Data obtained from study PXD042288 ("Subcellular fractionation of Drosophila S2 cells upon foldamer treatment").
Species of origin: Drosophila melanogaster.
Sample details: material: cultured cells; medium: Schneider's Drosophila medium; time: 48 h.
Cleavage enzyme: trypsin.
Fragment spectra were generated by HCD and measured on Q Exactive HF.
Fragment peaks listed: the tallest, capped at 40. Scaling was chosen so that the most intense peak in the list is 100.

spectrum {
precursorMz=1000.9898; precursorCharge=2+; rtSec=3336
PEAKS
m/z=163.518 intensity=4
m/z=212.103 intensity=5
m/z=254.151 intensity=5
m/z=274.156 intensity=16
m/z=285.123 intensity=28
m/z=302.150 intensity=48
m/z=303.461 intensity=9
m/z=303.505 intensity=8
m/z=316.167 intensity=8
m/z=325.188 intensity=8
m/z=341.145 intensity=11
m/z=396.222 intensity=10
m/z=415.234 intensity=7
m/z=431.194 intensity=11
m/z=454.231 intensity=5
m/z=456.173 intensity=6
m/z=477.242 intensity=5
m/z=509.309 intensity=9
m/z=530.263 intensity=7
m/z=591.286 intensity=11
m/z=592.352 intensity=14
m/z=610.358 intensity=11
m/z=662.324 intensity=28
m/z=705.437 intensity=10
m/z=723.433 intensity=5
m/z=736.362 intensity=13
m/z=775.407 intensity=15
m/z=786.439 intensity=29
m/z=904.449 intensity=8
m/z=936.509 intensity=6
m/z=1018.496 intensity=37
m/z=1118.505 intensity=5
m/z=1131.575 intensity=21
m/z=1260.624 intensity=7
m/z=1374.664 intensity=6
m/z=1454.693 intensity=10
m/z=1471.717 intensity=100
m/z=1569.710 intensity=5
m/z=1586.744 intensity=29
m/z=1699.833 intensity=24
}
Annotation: 477.242: y4, 591.286: y5, 662.324: y6, 775.407: y7, 904.449: y8, 1018.496: y9, 1131.575: y10, 1260.624: y11, 1374.664: y12, 1471.717: y13, 736.362: y13(2+), 1586.744: y14, 1699.833: y15, 302.150: b2, 415.234: b3, 530.263: b4, 1454.693: y13-NH3, 1569.710: y14-NH3, 274.156: a2, 212.103: int(PN), 316.167: int(W(+15.99)L), 341.145: int(PNE), 431.194: int(W(+15.99)LD), 454.231: int(PNEI), 456.173: int(DPNE)
Peptide candidates:
1) VW(+15.99)LDPNEINEIANTNSR (prob. 75%)
2) other (prob. 25%)
Observed mass: 1999.965 Da